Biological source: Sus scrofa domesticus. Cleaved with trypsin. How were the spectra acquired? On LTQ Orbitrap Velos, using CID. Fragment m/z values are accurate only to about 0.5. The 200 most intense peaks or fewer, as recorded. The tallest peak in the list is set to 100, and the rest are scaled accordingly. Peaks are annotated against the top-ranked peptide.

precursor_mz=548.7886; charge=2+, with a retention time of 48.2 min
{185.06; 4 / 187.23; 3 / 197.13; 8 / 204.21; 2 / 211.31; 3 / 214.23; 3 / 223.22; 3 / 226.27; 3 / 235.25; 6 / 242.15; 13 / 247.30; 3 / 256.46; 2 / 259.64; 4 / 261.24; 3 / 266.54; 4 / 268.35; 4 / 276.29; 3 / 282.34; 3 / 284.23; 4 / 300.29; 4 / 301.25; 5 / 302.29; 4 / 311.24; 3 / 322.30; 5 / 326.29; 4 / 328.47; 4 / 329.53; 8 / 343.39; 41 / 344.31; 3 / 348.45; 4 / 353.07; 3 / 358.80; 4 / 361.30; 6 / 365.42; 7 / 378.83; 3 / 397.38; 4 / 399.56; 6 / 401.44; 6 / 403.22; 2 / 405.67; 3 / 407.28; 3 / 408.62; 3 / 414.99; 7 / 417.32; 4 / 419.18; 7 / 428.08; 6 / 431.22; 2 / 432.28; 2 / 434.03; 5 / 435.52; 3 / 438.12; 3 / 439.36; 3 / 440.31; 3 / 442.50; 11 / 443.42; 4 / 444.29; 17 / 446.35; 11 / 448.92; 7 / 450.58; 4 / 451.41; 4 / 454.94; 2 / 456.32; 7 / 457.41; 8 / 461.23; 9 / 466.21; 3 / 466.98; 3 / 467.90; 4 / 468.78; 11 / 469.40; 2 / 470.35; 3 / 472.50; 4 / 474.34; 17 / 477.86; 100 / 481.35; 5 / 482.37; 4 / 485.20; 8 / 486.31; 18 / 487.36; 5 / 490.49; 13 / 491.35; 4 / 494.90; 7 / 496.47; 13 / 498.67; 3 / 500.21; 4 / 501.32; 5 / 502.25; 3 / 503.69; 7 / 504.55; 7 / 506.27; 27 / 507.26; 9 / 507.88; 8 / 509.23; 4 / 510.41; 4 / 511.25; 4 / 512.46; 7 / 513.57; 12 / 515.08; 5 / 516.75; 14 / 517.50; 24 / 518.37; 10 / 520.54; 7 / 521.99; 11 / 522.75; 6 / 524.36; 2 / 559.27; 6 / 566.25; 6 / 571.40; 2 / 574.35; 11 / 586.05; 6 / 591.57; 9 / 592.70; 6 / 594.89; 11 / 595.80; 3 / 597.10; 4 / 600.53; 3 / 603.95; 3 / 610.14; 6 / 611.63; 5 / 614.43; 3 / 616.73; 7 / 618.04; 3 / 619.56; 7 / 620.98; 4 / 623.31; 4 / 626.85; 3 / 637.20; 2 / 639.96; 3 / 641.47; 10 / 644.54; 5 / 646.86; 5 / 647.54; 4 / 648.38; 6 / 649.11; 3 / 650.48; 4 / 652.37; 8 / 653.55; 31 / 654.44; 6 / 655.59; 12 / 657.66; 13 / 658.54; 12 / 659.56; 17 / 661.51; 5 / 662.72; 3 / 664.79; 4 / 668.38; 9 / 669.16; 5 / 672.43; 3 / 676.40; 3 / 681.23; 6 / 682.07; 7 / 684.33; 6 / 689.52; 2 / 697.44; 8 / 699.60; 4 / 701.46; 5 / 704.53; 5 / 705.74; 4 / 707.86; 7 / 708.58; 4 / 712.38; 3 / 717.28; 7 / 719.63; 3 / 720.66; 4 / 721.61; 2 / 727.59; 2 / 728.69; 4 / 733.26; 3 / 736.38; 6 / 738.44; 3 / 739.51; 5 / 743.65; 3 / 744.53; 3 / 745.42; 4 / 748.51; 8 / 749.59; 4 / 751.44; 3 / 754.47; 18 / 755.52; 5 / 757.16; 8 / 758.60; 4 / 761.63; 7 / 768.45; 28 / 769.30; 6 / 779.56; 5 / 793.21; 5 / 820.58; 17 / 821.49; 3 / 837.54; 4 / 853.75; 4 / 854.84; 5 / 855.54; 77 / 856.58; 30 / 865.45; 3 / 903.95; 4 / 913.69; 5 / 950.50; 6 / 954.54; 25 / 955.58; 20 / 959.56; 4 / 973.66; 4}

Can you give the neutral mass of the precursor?
Computed: 1095.563 Da. Method: (m/z − 1.00728) × 2.

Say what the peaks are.
343.39: y3 +PVK
506.27: y4 +Y
653.55: y5 +F
768.45: y6 +D
855.54: y7 +S
954.54: y8 +V
477.86: y8++
513.57: y9++ +A
242.15: b3 +AAV
444.29: b5 +SD
754.47: b7 +FY
950.50: b9 +PV
311.24: b4-H2O
214.23: a3
507.26: y4 iso1
654.44: y5 iso1
755.52: b7 iso1
769.30: y6 iso1
856.58: y7 iso1
955.58: y8 iso1

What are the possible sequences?
AAVSDFYPVK
How sure: confident, 99%
Other candidates: none close

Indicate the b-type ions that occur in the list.
b3, b5, b7 and b9.

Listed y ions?
y3, y4, y5, y6, y7, y8 and y9.